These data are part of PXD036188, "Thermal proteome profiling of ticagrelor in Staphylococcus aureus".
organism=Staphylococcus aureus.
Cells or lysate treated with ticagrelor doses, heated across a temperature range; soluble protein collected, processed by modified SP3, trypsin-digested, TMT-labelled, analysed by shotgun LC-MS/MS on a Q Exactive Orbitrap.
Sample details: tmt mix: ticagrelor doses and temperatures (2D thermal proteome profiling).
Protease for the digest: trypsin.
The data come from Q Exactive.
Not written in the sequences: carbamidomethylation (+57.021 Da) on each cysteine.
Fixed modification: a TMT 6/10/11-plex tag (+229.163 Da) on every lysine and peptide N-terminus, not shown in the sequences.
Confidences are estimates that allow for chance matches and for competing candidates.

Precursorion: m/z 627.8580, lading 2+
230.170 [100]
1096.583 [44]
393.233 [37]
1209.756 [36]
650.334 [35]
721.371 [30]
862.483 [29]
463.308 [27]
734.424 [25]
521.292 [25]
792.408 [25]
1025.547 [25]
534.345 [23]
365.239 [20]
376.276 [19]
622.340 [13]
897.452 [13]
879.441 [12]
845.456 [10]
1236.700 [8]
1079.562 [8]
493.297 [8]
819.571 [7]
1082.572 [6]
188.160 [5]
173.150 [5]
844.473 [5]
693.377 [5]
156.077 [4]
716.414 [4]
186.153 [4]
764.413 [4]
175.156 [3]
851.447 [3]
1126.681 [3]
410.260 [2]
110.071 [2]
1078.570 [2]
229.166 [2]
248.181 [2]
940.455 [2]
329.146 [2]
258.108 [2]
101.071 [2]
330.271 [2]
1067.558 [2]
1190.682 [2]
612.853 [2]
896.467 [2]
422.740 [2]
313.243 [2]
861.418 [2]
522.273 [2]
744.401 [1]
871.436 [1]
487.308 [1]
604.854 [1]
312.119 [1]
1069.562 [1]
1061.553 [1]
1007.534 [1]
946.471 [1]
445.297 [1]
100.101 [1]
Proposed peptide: YQEAASK
ID confidence: very high, 99%
Modifications: only the fixed ones
Precursor error: -0.6 ppm
Bonds covered: 6 of 6
Species: Staphylococcus aureus
Precursor neutral mass: 1253.701 Da
Order taken from the database: none
Peak assignments: 376.276 y1 | 463.308 y2 | 534.345 y3 | 734.424 y5 | 862.483 y6 | 393.233 b1 | 521.292 b2 | 650.334 b3 | 721.371 b4 | 792.408 b5 | 879.441 b6 | 445.297 y2-H2O | 716.414 y5-H2O | 844.473 y6-H2O | 845.456 y6-NH3 | 422.740 y6-H2O^2 | 365.239 a1 | 493.297 a2 | 622.340 a3 | 693.377 a4 | 764.413 a5 | 851.447 a6 | 258.108 int(QE) | 329.146 int(QEA) | 101.071 imm Q | 230.170 whole tag